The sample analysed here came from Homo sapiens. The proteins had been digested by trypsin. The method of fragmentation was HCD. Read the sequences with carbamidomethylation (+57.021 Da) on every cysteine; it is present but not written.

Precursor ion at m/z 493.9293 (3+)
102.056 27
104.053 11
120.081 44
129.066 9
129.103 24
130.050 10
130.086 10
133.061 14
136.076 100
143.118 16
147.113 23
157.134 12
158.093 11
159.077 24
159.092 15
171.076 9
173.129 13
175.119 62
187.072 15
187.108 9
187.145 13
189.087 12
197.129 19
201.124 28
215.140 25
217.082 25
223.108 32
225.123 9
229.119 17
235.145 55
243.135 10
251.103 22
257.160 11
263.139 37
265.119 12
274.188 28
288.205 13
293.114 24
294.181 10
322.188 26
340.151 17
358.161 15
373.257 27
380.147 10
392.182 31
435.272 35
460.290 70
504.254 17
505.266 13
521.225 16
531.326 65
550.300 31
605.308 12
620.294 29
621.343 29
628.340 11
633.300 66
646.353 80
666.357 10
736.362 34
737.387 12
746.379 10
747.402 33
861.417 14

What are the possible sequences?
VYEIDITDASVVR (prob. 99%)

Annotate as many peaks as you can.
imm. Y (136.076), y6 (646.353), y4 (460.290), y5 (531.326), y1 (175.119), a2 (235.145), b2 (263.139), y7 (747.402), b3 (392.182), b5 (620.294), y2 (274.188), int. ID-CO (201.124), y3 (373.257), imm. E (102.056), int. IT (215.140), int. TD (217.082), int. YE (293.114), int. AS (159.077), int. IT-H2O (197.129), int. EID-H2O (340.151), int. ID (229.119), int. YEID (521.225), int. EID (358.161), int. DA (187.072), b4 (505.266), int. IT-CO (187.145), int. YE-CO (265.119), int. TD-CO (189.087), y1-NH3 (158.093), y6-H2O (628.340), y2-NH3 (257.160), int. EI (243.135), int. EI-H2O (225.123), int. SV (187.108)

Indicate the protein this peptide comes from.
WD repeat-containing protein 70 (WDR70, Q9NW82), residues 464 to 476.

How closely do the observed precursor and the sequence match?
From the calculated m/z, 493.9278, an error of +3.0 ppm follows.